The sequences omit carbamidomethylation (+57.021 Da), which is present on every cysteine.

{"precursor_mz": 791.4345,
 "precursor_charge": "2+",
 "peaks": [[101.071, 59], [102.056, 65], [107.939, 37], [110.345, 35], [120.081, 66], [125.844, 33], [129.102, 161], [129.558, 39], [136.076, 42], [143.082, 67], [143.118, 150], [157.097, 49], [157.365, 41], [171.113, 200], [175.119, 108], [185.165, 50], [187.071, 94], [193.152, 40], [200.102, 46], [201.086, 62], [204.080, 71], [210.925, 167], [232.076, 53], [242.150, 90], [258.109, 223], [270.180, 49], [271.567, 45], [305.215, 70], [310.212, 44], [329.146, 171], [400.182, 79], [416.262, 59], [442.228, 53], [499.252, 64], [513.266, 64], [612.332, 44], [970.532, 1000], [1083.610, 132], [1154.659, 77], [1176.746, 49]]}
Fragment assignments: [(175.119, "y1 +R"), (416.262, "y3 +QL"), (970.532, "y8"), (1083.610, "y9 +L"), (1154.659, "y10 +A"), (171.113, "b2 +VA"), (242.150, "b3 +A"), (499.252, "b6 +GEA"), (612.332, "b7 +L"), (143.118, "a2"), (143.082, "int. AA"), (187.071, "int. GE"), (200.102, "int. AAG"), (201.086, "int. EA"), (258.109, "int. AGE"), (329.146, "int. AAGE"), (101.071, "immonium Q"), (102.056, "immonium E")]
Best candidate: VAAGEALPLTQDQLR
Probability correct: 99%
Elemental formula: C68H116N20O23; Mass error: +1.4 ppm; Explained intensity: 67%; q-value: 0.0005; Protein: Acetyl/propionyl/methylcrotonyl-CoA carboxylase subunit alpha (accC1, Q0KF85); Organism: Cupriavidus necator; Stretches of unproven order: V1-A2, G4-E5, P8-D12, Q13-L14

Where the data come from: The material is from Cupriavidus necator H16. Sample details: strain: Re2058/pCB113 (derived from H16); material: promoter pull-down eluate from crude protein extract; medium: mineral salts medium with canola oil and urea; treatment: promoter DNA pull-down. The peptides result from digestion with trypsin. Which instrument? Q Exactive HF. Peaks come from MaxQuant's processed lists, in which most multiply charged fragments are given as 1+.